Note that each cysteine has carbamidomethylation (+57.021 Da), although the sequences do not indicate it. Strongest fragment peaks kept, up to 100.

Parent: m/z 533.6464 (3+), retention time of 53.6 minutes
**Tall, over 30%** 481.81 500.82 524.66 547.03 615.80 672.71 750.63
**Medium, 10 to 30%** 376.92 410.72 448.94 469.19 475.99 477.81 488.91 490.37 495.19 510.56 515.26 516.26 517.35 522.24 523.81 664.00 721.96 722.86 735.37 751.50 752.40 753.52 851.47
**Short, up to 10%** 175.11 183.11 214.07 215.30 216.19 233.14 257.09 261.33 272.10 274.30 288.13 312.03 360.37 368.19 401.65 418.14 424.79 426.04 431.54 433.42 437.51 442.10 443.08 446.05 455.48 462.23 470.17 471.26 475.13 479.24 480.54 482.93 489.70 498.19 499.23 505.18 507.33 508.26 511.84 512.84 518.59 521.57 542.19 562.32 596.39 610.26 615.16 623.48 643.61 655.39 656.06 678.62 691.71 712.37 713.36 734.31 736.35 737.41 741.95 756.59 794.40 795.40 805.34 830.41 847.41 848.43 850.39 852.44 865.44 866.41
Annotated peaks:
m/z 175.11: y1
m/z 272.10: y2
m/z 376.92: y6++
m/z 448.94: y11+++
m/z 481.81: y12+++
m/z 500.82: y13+++
m/z 507.33: b5
m/z 547.03: y9++
m/z 615.80: y10++
m/z 672.71: y11++
m/z 721.96: y12++
m/z 734.31: b7
m/z 750.63: y13++
m/z 752.40: y6
m/z 753.52: y6 M+1
m/z 847.41: b8
m/z 848.43: b8 M+1
m/z 865.44: y7
Interpretation: VGVNHNLLPINRPR
Conf.: 0.99
Modified residues: none | Elemental formula: C70H119N25O18 | Theoretical neutral mass: 1597.9165 Da | Matched intensity: 40% | Bonds covered: 9 of 13 | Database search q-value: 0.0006 | Protein match: Catalase (HNR31_002477, A0A7V9Z7W0) | Residues: 344-357 | Taxon: Thermaerobacillus caldiproteolyticus | Observed mass: 1597.917 Da | Order taken from the database: N6-L7, P9-R12

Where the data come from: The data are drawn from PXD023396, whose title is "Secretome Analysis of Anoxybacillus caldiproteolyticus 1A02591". The sample under study is from Thermaerobacillus caldiproteolyticus. Sample details: strain: 1A02591; material: culture supernatant (secretome); medium: casein medium (0.3% casein, 0.2% yeast extract, artificial seawater, pH 7.5); time: 12 h growth at 55°C; extract: TCA/acetone precipitated proteins, trypsin digest; genome: JAEILW000000000. The digesting enzyme was trypsin. Acquisition: CID on LTQ Orbitrap Elite. Low-resolution MS/MS; allow 0.5 m/z on fragment masses.